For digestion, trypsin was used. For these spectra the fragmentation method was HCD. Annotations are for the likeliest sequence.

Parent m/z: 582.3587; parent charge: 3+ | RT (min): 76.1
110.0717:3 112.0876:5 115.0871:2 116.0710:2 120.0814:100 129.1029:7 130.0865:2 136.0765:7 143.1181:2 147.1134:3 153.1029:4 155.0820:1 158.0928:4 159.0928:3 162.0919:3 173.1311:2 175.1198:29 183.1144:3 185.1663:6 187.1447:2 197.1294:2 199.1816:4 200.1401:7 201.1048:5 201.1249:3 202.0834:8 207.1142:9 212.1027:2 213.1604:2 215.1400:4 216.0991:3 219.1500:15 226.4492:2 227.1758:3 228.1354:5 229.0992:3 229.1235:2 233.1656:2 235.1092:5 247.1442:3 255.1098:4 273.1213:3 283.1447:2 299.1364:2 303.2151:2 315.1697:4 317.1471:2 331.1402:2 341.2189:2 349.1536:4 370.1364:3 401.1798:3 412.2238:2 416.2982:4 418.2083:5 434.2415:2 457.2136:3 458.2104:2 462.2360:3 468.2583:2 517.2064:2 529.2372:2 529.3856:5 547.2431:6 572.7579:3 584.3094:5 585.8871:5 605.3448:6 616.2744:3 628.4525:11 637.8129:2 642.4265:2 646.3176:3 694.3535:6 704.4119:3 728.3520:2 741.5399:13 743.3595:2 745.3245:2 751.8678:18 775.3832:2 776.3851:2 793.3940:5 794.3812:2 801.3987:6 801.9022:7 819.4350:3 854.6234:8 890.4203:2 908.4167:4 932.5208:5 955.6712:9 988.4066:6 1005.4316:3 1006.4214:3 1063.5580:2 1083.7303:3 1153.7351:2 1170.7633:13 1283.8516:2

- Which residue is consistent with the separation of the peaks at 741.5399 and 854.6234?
  Gap 113.0835: leucine or isoleucine (L/I), residue mass 113.0841.

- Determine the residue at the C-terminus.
  Arginine (R).

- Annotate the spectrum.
  120.0814 immonium F | 175.1198 y1+ | 741.5399 y6+ | 1170.7633 y10+ | 628.4525 y5+ | 955.6712 y8+ | 207.1142 a2+ | 854.6234 y7+ | 202.0834 internal SN | 200.1401 y3-NH3++ | 185.1663 internal LV-CO | 529.3856 y4+ | 585.8871 y10++ | 228.1354 internal NL | 112.0876 immonium R-NH3 | 235.1092 b2+ | 315.1697 internal SNL | 199.1816 internal LI-CO | 349.1536 b3+ | 215.1400 internal TL | 416.2982 y3+ | 158.0928 y1-NH3+ | 1083.7303 y9+ | 201.1249 internal IS | 216.0991 internal SQ | 183.1144 internal IS-H2O | 227.1758 internal LI | 462.2360 b4+ | 213.1604 internal LV | 299.1364 internal SQT-H2O | 1283.8516 y11+ | 317.1471 internal SQT | 331.1402 b3-H2O+ | 187.1447 internal TL-CO | 1153.7351 y10-NH3+ | 341.2189 internal NLI | 642.4265 y11++ | 434.2415 a4+ | 197.1294 internal TL-H2O | 303.2151 y2+ | 173.1311 internal IS-CO

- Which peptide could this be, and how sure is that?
    FSNLISQTLLVLLKR, secure, 99%

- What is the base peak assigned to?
  Identity of m/z 120.0814: immonium F - the immonium ion of phenylalanine.

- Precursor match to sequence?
  Taking 582.3610 as the calculated m/z, the error equals -3.9 ppm.